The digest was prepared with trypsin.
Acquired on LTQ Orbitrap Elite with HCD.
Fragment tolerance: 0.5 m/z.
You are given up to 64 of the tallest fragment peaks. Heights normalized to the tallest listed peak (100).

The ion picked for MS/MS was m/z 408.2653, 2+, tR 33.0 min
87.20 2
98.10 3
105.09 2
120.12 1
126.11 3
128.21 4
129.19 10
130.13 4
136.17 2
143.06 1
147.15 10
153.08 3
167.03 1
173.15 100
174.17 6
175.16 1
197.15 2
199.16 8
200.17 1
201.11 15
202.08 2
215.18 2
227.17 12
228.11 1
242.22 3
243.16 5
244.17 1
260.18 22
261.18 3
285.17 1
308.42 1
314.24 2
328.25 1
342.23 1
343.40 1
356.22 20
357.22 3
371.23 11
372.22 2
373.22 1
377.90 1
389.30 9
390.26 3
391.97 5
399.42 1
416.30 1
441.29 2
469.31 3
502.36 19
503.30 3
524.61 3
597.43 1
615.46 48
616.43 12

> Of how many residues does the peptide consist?
The peptide has 7 residues.

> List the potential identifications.
* SIILELK (prob. 98%)

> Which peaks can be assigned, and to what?
y1-18 at 129.19; y1 at 147.15; a2 at 173.15; b2 at 201.11; y2-18 at 242.22; y2-17 at 243.16; y2 at 260.18; y3-18 at 371.23; y3 at 389.30; y3 M+1 at 390.26; y4 at 502.36; y4 M+1 at 503.30; y5 at 615.46; y5 M+1 at 616.43

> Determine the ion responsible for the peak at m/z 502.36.
That's y4 at m/z 502.36, in other words the last 4 residues (LELK), charge 1+.

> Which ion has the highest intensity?
m/z 173.15 represents a2, namely the first 2 residues (SI), charge 1+, minus CO.